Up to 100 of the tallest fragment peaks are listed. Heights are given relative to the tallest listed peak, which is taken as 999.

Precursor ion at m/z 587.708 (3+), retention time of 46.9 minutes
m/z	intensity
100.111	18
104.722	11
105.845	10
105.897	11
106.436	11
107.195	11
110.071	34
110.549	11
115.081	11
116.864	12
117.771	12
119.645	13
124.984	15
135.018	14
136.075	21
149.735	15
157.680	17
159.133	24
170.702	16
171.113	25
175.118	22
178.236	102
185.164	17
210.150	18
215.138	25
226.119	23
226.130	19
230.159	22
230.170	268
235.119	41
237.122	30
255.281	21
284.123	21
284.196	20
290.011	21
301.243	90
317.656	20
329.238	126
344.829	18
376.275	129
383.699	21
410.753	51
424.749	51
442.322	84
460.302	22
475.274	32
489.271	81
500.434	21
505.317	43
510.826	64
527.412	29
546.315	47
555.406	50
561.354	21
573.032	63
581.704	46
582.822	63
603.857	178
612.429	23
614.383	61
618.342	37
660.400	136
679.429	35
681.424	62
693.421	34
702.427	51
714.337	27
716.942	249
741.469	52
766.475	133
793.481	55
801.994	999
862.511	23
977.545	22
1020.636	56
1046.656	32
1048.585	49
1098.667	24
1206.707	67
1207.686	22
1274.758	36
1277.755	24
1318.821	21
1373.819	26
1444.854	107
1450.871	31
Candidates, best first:
* [+229.1629]-VLLGETGK[+229.1629]EK[+229.1629] (confidence 0.99)
Molecular formula: C71[13C]12H144N15[15N]3O22
Share of listed intensity explained: 37%
Protein: Small ribosomal subunit protein uS17 (RPS11, A0ABI8AH44)
Protein's organism: Felis catus
Identified fragments: y1 = 376.275, y2 = 505.317, y4^2+ = 460.302, y5 = 1020.636, y5^2+ = 510.826, y7 = 1206.707, y7^2+ = 603.857, y8^2+ = 660.400, y9^2+ = 716.942, b1 = 329.238, b2 = 442.322, b3 = 555.406, b4 = 612.429, b5 = 741.469, b9^2+ = 693.421, a1 = 301.243, a3 = 527.412, prec-H2O^3+ = 581.704, int. LLG = 284.196, cleaved tag = 230.170

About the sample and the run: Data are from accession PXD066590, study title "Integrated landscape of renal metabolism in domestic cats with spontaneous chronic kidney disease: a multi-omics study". Material from Felis catus was analysed. Conditions of this sample: material: kidney medulla. Digested with trypsin. Data acquired on Orbitrap Fusion Lumos.